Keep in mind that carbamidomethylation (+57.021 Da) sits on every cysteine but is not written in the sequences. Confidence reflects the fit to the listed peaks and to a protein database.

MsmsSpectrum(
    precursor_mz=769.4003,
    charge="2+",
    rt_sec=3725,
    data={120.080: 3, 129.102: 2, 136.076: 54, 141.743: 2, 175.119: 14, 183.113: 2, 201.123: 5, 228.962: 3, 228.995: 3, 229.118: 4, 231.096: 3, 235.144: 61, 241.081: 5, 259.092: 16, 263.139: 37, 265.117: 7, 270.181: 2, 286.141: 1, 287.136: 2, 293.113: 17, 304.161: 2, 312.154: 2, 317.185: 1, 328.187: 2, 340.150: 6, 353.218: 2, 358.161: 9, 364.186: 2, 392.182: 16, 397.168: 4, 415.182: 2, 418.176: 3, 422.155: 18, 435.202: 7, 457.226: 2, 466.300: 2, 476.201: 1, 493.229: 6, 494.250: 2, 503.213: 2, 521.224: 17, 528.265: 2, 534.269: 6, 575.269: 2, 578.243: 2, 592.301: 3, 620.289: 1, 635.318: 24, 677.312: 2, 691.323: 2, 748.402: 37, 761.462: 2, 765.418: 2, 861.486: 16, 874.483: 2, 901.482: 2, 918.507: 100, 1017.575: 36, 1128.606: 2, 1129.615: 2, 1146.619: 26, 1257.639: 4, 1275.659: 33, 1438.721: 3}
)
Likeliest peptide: VYEEVGIITVMER
Estimated confidence: 0.99
Modified residues: none
Chemical formula: C68H112N16O22S
Calculated mass: 1536.7858 Da
Precursor error: +0.2 ppm
Backbone bonds with an ion: 12 of 12
Peak annotations: 136.076 = Y immonium | 175.119 = y1 | 183.113 = internal TV-18 | 201.123 = internal TV | 229.118 = internal EV | 231.096 = internal EE-28 | 235.144 = a2 | 241.081 = internal EE-18 | 259.092 = internal EE | 263.139 = b2 | 265.117 = internal YE-28 | 270.181 = internal VGI | 286.141 = internal EVG | 287.136 = y2-17 | 293.113 = internal YE | 304.161 = y2 | 340.150 = internal EEV-18 | 358.161 = internal EEV | 364.186 = a3 | 392.182 = b3 | 415.182 = internal EEVG | 418.176 = y3-17 | 422.155 = internal YEE | 435.202 = y3 | 493.229 = a4 | 503.213 = b4-18 | 521.224 = b4 | 534.269 = y4 | 592.301 = a5 | 620.289 = b5 | 635.318 = y5 | 677.312 = b6 | 748.402 = y6 | 861.486 = y7 | 901.482 = y8-17 | 918.507 = y8 | 1017.575 = y9 | 1128.606 = y10-18 | 1129.615 = y10-18 iso1 | 1146.619 = y10 | 1257.639 = y11-18 | 1275.659 = y11 | 1438.721 = y12

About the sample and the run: The sample: organism: Metallosphaera javensis and Candidatus Micrarchaeota ARM-1; material: whole cells; treatment: co-culture with symbiont ARM-1. The peptides come from proteins digested with trypsin. Spectra were acquired by HCD fragmentation; the instrument was Orbitrap Exploris 480.